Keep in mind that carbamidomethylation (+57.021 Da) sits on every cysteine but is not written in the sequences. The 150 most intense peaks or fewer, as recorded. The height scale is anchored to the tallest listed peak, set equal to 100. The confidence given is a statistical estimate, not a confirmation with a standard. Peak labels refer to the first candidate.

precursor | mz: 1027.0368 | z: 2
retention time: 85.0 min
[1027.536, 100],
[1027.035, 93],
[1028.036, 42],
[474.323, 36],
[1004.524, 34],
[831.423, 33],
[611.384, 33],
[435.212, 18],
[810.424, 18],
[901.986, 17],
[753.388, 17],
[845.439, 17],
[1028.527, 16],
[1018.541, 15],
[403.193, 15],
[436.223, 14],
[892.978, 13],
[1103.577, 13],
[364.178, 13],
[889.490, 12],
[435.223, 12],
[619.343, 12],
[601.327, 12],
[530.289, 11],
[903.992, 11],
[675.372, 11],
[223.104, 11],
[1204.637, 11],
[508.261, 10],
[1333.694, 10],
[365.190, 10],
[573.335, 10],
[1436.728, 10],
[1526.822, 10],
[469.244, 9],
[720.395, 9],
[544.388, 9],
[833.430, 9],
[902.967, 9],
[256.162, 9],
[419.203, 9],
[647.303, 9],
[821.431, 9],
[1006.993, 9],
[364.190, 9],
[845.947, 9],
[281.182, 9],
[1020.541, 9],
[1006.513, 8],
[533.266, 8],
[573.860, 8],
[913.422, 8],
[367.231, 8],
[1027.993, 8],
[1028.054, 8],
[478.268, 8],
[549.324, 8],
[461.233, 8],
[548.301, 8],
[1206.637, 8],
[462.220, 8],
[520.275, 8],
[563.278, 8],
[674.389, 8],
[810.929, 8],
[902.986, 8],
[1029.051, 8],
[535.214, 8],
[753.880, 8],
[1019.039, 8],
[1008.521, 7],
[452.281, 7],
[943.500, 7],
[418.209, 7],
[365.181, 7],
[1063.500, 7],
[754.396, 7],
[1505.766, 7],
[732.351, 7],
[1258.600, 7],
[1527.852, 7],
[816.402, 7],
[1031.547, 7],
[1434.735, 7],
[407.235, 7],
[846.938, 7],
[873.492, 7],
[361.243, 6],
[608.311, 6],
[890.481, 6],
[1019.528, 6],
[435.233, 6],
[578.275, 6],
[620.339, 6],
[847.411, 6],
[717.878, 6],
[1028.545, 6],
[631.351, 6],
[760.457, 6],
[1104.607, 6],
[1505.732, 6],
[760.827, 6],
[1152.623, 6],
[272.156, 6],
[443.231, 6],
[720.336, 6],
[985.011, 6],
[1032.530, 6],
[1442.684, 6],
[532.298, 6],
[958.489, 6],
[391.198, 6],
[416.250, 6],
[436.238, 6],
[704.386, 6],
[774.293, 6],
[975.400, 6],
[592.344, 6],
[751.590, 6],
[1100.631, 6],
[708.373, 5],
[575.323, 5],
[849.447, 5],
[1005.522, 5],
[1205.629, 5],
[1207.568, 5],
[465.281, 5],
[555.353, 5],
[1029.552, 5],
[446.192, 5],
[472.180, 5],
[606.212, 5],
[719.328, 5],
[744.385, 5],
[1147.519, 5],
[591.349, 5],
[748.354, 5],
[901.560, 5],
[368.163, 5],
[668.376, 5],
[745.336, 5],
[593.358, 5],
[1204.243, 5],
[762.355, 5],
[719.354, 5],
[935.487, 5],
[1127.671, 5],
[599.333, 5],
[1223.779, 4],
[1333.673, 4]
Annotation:
361.24  y3+ +LTK
474.32  y4+ +I
611.38  y5+ +H
889.49  y7+ +MF
1004.52  y8+ +D
1103.58  y9+ +V
1204.64  y10+ +T
1333.69  y11+ +E
1434.74  y12+ +T
717.88  y12++
1505.77  y13+ +A
753.39  y13++
845.44  y15++ +AL
901.99  y16++ +L
364.19  b3+ +SYL
435.22  b4+ +A
548.30  b5+ +L
619.34  b6+ +A
720.40  b7+ +T
849.45  b8+ +E
1442.68  b13+
744.39  y13-H2O++
892.98  y16-H2O++
530.29  b5-H2O+
601.33  b6-H2O+
831.42  b8-H2O+
1031.55  b10-H2O+
223.10  a2+
591.35  a6+
1018.54  prec-NH3++
1027.04  prec++
465.28  int HILT
845.95  y15++ iso1
1005.52  y8+ iso1
1019.04  prec-NH3++ iso1
1027.54  prec++ iso1
1028.04  prec++ iso2
1028.55  prec++ iso3
Interpretation: SYLALATETVDMFHILTK [very high, 99%]
Modified residues: none
Theoretical neutral mass: 2052.0602 Da
Bond coverage: 13 of 17
Protein match: Ubiquitin conjugation factor E4 B (UBE4B, O95155)
Precursor neutral mass: 2052.059 Da
Residues whose order the peaks leave open: S1-Y2, M12-F13, L16-K18

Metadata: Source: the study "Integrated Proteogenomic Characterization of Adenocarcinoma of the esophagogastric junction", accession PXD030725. The sample comes from Homo sapiens. Conditions of this sample: material: esophagogastric junction tissue. The enzyme used for digestion was trypsin. The measurements were made on autoflex.